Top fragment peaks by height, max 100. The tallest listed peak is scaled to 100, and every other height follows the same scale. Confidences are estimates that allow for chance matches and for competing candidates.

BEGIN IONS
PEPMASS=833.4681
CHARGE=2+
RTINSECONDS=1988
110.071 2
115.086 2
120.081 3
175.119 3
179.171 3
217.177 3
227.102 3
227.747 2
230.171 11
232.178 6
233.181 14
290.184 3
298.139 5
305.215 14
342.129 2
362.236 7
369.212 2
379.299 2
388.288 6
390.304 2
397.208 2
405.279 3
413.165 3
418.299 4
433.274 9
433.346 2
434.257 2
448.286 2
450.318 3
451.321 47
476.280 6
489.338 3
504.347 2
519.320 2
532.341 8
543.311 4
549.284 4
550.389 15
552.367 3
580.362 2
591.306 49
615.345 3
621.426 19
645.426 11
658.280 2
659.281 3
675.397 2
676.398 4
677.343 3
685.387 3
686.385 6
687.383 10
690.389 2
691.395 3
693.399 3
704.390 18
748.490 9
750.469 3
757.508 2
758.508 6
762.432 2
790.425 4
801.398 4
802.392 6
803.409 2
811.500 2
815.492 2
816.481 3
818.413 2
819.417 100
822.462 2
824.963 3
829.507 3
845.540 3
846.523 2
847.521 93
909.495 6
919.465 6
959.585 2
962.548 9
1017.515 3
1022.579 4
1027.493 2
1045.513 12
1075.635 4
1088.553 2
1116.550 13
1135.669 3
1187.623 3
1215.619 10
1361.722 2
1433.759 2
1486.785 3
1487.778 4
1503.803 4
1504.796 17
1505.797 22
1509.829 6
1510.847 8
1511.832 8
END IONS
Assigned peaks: [(451.32, "y1"), (550.39, "y2"), (621.43, "y3"), (750.47, "y4"), (847.52, "y5"), (962.55, "y6"), (1075.64, "y7"), (362.24, "b1"), (476.28, "b2"), (591.31, "b3"), (704.39, "b4"), (819.42, "b5"), (1045.51, "b7"), (1116.55, "b8"), (1215.62, "b9"), (829.51, "y5-H2O"), (686.39, "b4-H2O"), (802.39, "b5-NH3"), (1027.49, "b7-H2O"), (448.29, "a2"), (676.40, "a4"), (1017.52, "a7"), (1088.55, "a8"), (1187.62, "a9"), (824.96, "p-NH3^2"), (227.10, "internal-PE"), (298.14, "internal-PEA"), (342.13, "internal-DPE"), (397.21, "internal-PEAV"), (413.17, "internal-DPEA"), (305.22, "whole tag")]
Likeliest peptide: [TMTpro]-GNDIDPEAVK[TMTpro]
Estimated confidence: almost certain
Monoisotopic mass: 1664.9230 Da
Precursor mass error: -0.8 ppm
Explained intensity: 61%
Bond coverage: 9 of 9
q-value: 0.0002
Protein match: Hepatocyte growth factor receptor (MET, P08581)
Protein positions: 862-871
Protein's organism: Homo sapiens
Measured neutral mass: 1664.922 Da
Residues the ladder does not order: none

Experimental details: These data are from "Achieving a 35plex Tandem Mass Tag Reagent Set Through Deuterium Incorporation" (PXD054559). The analysed material came from Homo sapiens. The sample: material: cells. enzyme=trypsin. Dissociation method: HCD.